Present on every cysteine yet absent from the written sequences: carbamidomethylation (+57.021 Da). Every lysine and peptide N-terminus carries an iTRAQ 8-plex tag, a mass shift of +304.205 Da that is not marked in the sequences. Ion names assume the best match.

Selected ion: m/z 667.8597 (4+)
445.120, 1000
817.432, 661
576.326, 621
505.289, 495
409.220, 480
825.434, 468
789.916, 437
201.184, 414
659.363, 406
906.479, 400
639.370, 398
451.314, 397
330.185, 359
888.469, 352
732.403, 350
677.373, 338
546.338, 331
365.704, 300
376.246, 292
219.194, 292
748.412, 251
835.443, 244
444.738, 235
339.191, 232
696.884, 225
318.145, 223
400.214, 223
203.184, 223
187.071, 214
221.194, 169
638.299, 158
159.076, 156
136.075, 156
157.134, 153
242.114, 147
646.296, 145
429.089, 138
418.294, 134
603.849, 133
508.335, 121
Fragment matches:
- int. AS, 159.076
- int. AD, 187.071
- b1, 376.246
- y1, 451.314
- b2, 505.289
- y6^2+, 546.338
- b3, 576.326
- y7^2+, 603.849
- y8^2+, 639.370
- b4-H2O, 659.363
- b4, 677.373
- y9^2+, 696.884
- y10^2+, 732.403
- b5, 748.412
- y11^2+, 789.916
- b6-H2O, 817.432
- y12^2+, 825.434
- b6, 835.443
- b7-H2O, 888.469
- b7, 906.479
Candidates, best first:
1) AEATASALADADADLEERLK (99%)
Modified residues: only the fixed ones
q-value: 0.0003
Order not shown by the fragments: L15-L19

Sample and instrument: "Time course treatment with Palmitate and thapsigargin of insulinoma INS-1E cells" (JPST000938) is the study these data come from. Species sampled: Rattus rattus. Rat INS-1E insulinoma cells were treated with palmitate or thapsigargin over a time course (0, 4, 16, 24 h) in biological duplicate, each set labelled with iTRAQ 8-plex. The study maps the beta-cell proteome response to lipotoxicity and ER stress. Conditions of this sample: material: INS-1E insulinoma cells; strain: INS-1E. The enzyme used for digestion was trypsin. The spectra come from LTQ Orbitrap Velos, and fragmentation was by HCD.